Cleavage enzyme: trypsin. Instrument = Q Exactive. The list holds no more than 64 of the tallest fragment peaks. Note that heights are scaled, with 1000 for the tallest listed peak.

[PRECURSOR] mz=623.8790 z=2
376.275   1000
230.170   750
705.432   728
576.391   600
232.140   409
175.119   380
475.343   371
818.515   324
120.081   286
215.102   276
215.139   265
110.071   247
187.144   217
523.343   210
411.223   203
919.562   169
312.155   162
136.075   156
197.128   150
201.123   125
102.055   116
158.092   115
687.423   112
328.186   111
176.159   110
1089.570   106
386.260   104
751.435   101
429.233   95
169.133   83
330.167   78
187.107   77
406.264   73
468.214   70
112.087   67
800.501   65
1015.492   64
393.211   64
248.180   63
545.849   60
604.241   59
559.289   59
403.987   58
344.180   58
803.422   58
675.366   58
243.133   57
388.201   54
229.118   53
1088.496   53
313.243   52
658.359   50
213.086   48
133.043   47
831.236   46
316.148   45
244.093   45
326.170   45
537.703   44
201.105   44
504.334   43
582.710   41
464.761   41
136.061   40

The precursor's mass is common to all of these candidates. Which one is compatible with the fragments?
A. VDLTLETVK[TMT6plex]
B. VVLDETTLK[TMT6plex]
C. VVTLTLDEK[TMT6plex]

Choice A (VDLTLETVK[TMT6plex]). In terms of matched b and y ions, the counts are 9 for A, 1 for B and 1 for C.

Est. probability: 99%
Fragment annotation:
102.055,immonium E
187.107,a(2)
187.144,LT-CO internal
197.128,LT-H2O internal
201.123,TV internal
215.102,b(2)
215.139,LT internal
229.118,DL internal
230.170,intact tag
243.133,LE internal
312.155,DLT-H2O internal
326.170,TLE-H2O internal
328.186,b(3)
330.167,DLT internal
344.180,TLE internal
376.275,y(1)
411.223,b(4)-H2O
429.233,b(4)
475.343,y(2)
576.391,y(3)
687.423,y(4)-H2O
705.432,y(4)
800.501,y(5)-H2O
818.515,y(5)
919.562,y(6)